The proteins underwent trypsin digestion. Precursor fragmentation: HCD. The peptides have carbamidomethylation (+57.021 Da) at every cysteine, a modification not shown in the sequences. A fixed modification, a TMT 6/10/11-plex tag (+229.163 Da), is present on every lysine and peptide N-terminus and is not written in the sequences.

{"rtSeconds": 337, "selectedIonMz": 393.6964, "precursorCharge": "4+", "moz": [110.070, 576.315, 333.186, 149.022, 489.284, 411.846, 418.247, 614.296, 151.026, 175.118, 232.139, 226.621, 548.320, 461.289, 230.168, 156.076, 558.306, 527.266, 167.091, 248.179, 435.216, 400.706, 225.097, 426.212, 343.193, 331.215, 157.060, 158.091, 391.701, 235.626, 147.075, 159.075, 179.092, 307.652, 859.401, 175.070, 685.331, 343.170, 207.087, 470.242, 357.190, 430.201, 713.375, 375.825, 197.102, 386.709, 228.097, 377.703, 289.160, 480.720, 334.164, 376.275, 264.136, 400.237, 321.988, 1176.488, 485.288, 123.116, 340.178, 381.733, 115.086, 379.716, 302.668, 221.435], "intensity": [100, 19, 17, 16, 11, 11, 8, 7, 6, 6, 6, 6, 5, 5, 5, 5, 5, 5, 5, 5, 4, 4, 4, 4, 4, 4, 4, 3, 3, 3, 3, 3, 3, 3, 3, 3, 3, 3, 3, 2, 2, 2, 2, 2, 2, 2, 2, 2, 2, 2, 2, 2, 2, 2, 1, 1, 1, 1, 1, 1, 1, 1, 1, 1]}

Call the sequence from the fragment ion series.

The precursor's neutral mass is 1570.756 Da, given m/z 393.6964 and charge 4+.

y fragments, read from the C-terminus, starting with one water and one proton (19.018):
y1 175.118: +156.100 = R
y2 232.139: +57.021 = G
y3 333.186: +101.047 = T
y4 470.242: +137.056 = H
y5 527.266: +57.024 = G
y6 614.296: +87.030 = S
y7 685.331: +71.035 = A
y9 859.401: +174.070 = a mass that would fit S + S
The gap from the last y ion to the whole peptide (MH+) is 712.36, which corresponds to unidentified residues

Take a proton (1.007) as the start and read the b series from the N-terminus:
b1 331.215: +330.208 = T with the terminal +229.16
b2 418.247: +87.032 = S
b3 489.284: +71.037 = A
b4 576.315: +87.031 = S
b5 713.375: +137.060 = H

Combined: TSASH[174.070 Da]ASGHTGR. These steps give only the mass of each gap.

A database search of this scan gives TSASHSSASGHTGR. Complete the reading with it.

Gap 174.070 -> SS (174.064)
The peptide's calculated mass is 1570.765 Da.

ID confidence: 0.99
Annotation:
| m/z | ion |
|---|---|
| 175.118 | y1 |
| 232.139 | y2 |
| 333.186 | y3 |
| 470.242 | y4 |
| 235.626 | y4++ |
| 527.266 | y5 |
| 264.136 | y5++ |
| 614.296 | y6 |
| 307.652 | y6++ |
| 685.331 | y7 |
| 343.170 | y7++ |
| 859.401 | y9 |
| 430.201 | y9++ |
| 331.215 | b1 |
| 418.247 | b2 |
| 489.284 | b3 |
| 576.315 | b4 |
| 713.375 | b5 |
| 357.190 | b5++ |
| 400.706 | b6++ |
| 158.091 | y1-NH3 |
| 226.621 | y4-H2O++ |
| 334.164 | y7-H2O++ |
| 400.237 | b2-H2O |
| 558.306 | b4-H2O |
| 391.701 | b6-H2O++ |
| 435.216 | b7-H2O++ |
| 461.289 | a3 |
| 548.320 | a4 |
| 147.075 | int SS-CO |
| 157.060 | int SS-H2O |
| 159.075 | int SA |
| 175.070 | int SS |
| 197.102 | int SH-CO |
| 207.087 | int SH-H2O |
| 225.097 | int SH |
| 110.070 | Imm-H |
| 230.168 | whole tag |